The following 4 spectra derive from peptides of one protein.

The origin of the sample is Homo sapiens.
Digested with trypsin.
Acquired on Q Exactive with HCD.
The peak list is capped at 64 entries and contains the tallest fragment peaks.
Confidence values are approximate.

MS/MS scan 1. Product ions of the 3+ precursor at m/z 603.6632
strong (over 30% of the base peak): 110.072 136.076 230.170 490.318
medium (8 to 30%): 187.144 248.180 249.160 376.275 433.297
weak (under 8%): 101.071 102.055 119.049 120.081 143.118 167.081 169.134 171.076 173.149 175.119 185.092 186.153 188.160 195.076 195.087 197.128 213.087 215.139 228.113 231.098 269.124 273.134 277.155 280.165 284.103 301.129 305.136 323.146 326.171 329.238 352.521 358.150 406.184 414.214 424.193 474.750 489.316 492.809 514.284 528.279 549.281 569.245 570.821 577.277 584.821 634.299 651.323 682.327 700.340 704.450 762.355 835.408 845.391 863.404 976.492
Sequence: YLYHGQTLETLGGK(tmt)
Estimated confidence: 99%
Lower-ranked matches: none
Labelled peaks: 376.275 -> y1; 433.297 -> y2; 490.318 -> y3; 704.450 -> y5; 277.155 -> b2; 577.277 -> b4; 634.299 -> b5; 762.355 -> b6; 863.404 -> b7; 976.492 -> b8; 845.391 -> b7-H2O; 651.323 -> b11-H2O(2+); 249.160 -> a2; 549.281 -> a4; 835.408 -> a7; 187.144 -> internal-TL-CO; 195.087 -> internal-HG; 197.128 -> internal-TL-H2O; 213.087 -> internal-ET-H2O; 215.139 -> internal-TL; 231.098 -> internal-ET; 273.134 -> internal-YH-CO; 301.129 -> internal-YH; 323.146 -> internal-HGQ; 358.150 -> internal-YHG; 414.214 -> internal-LYH; 424.193 -> internal-HGQT; 101.071 -> Q immonium; 102.055 -> E immonium; 110.072 -> H immonium; 136.076 -> Y immonium; 230.170 -> whole tag

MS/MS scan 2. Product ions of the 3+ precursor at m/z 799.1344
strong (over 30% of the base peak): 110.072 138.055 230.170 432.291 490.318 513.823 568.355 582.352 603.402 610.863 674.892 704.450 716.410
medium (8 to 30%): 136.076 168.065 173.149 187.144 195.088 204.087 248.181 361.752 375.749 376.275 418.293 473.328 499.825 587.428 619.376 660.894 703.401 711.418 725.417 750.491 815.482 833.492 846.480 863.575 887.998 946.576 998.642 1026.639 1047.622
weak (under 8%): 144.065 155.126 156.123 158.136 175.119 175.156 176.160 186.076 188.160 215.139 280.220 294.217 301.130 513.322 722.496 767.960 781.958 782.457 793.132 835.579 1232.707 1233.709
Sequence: (tmt)-K(tmt)YLYHGQTLETLGGK(tmt)
Estimated confidence: 99%
Lower-ranked matches: none
Labelled peaks: 376.275 -> y1; 490.318 -> y3; 603.402 -> y4; 704.450 -> y5; 833.492 -> y6; 946.576 -> y7; 1047.622 -> y8; 1232.707 -> y10; 587.428 -> b1; 294.217 -> b1(2+); 750.491 -> b2; 375.749 -> b2(2+); 863.575 -> b3; 432.291 -> b3(2+); 1026.639 -> b4; 513.823 -> b4(2+); 582.352 -> b5(2+); 610.863 -> b6(2+); 674.892 -> b7(2+); 725.417 -> b8(2+); 781.958 -> b9(2+); 846.480 -> b10(2+); 815.482 -> y6-H2O; 716.410 -> b8-H2O(2+); 887.998 -> b11-H2O(2+); 722.496 -> a2; 835.579 -> a3; 998.642 -> a4; 793.132 -> prec-H2O(3+); 187.144 -> internal-TL-CO; 195.088 -> internal-HG; 215.139 -> internal-TL; 301.130 -> internal-YH; 110.072 -> H immonium; 136.076 -> Y immonium; 230.170 -> whole tag; 782.457 -> b9(2+) M+1; 1233.709 -> y10 M+1

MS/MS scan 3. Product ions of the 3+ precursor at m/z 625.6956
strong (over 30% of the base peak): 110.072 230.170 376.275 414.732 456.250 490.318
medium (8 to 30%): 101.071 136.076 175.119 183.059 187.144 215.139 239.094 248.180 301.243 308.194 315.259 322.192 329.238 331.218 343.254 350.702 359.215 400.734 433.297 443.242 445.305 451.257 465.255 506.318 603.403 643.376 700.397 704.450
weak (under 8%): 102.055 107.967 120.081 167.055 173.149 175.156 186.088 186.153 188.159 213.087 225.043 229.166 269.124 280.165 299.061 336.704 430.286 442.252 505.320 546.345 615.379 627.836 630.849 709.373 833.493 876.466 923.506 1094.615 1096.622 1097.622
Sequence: (tmt)-LYHGQTLETLGGK(tmt)
Estimated confidence: 99%
Lower-ranked matches: none
Labelled peaks: 376.275 -> y1; 433.297 -> y2; 490.318 -> y3; 603.403 -> y4; 704.450 -> y5; 833.493 -> y6; 343.254 -> b1; 506.318 -> b2; 643.376 -> b3; 322.192 -> b3(2+); 700.397 -> b4; 350.702 -> b4(2+); 414.732 -> b5(2+); 465.255 -> b6(2+); 456.250 -> b6-H2O(2+); 627.836 -> b9-H2O(2+); 315.259 -> a1; 615.379 -> a3; 186.088 -> internal-GQ; 187.144 -> internal-TL-CO; 215.139 -> internal-TL; 101.071 -> Q immonium; 102.055 -> E immonium; 110.072 -> H immonium; 136.076 -> Y immonium; 230.170 -> whole tag

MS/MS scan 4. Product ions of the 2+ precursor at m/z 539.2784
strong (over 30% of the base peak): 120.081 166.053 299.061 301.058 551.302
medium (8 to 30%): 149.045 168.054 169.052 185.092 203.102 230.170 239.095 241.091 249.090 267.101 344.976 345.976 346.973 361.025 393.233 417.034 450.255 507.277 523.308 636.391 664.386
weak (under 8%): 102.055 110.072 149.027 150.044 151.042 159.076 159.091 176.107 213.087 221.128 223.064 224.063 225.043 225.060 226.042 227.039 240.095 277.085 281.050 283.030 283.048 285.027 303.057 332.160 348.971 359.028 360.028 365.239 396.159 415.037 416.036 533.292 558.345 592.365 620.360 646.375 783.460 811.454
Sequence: (tmt)-YGTLFTM(ox)
Estimated confidence: 99%
Lower-ranked matches: none
Labelled peaks: 166.053 -> y1; 267.101 -> y2; 393.233 -> b1; 450.255 -> b2; 551.302 -> b3; 664.386 -> b4; 811.454 -> b5; 102.055 -> y1-CH4SO; 203.102 -> y2-CH4SO; 249.090 -> y2-H2O; 396.159 -> y3-H2O; 533.292 -> b3-H2O; 646.375 -> b4-H2O; 365.239 -> a1; 523.308 -> a3; 636.391 -> a4; 783.460 -> a5; 507.277 -> prec-CH4SO(2+); 120.081 -> F immonium; 230.170 -> whole tag

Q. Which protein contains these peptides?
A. Transforming growth factor-beta-induced protein ig-h3 (TGFBI, Q15582).

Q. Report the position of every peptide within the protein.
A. KYLYHGQTLETLGGK (447-461), YLYHGQTLETLGGK (448-461), LYHGQTLETLGGK (449-461), YGTLFTM (488-494).

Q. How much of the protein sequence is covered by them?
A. Sequence coverage is 3% (22 of 683 residues).